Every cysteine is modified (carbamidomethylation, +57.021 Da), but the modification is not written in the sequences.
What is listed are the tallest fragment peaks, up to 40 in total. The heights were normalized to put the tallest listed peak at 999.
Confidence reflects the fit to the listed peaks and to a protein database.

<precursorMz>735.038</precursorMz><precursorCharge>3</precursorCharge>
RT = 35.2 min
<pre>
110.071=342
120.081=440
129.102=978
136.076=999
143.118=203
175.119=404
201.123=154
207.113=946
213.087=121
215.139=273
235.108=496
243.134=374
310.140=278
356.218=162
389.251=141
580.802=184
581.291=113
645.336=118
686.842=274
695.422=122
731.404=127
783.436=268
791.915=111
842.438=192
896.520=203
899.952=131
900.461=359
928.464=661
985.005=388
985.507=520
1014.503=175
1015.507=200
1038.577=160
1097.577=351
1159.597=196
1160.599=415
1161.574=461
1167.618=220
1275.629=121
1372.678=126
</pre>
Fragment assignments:
175.119 → y1
1038.577 → y8
1167.618 → y9
791.915 → y13^2+
842.438 → y14^2+
899.952 → y15^2+
928.464 → y16^2+
985.005 → y17^2+
235.108 → b2
207.113 → a2
215.139 → internal LE-28
243.134 → internal LE
120.081 → imm(F)
136.076 → imm(Y)
985.507 → y17^2+ M+1
ID: AYLGDTSEAKEFAKQFLER 0.90
Modifications: none
Elemental formula: C99H151N25O32
Theoretical neutral mass: 2202.0957 Da
Share of listed intensity explained: 50%
Backbone bonds with an ion: 8 of 18
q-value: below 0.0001
Observed mass: 2202.092 Da
Order taken from the database: A1-Y2, S7-K10, F12-E18

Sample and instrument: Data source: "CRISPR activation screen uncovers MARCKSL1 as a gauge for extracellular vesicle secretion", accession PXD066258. Material from Homo sapiens was analysed. The protease here was trypsin. The fragments were produced by HCD.